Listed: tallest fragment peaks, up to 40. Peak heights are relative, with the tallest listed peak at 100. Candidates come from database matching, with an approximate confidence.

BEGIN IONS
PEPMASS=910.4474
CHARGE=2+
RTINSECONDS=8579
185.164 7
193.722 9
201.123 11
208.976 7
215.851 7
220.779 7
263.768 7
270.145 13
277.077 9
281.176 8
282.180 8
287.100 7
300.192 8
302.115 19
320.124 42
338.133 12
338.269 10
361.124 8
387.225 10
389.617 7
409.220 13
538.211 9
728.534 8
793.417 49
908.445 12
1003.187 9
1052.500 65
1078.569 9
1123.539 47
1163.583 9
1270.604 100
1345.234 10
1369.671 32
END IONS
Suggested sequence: YSSLVFAGSDALAEYAR
Posterior probability: 99%
Molecular formula: C82H122N20O27; Theoretical neutral mass: 1818.8788 Da; Intensity explained: 70%; Bonds covered: 8 of 16; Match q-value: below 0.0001; Protein match: Glycosyl transferase (CT0219, Q8KFV2); Protein positions: 130-146; Measured neutral mass: 1818.880 Da
Peak annotations: internal-SL = 201.12; internal-SLV-H2O = 282.18; internal-SLV = 300.19; b3-H2O = 320.12; b3 = 338.13; internal-SSLV = 387.23; y3 = 409.22; y7 = 793.42; y8 = 908.45; y10 = 1052.50; y11 = 1123.54; y12 = 1270.60; y13 = 1369.67

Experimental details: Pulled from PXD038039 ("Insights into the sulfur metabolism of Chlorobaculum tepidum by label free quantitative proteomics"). Organism: Chlorobaculum tepidum TLS. Sample conditions: material: whole cell lysate; time: 40 hours post incubation. The proteins underwent trypsin digestion. Peptides were fragmented with HCD.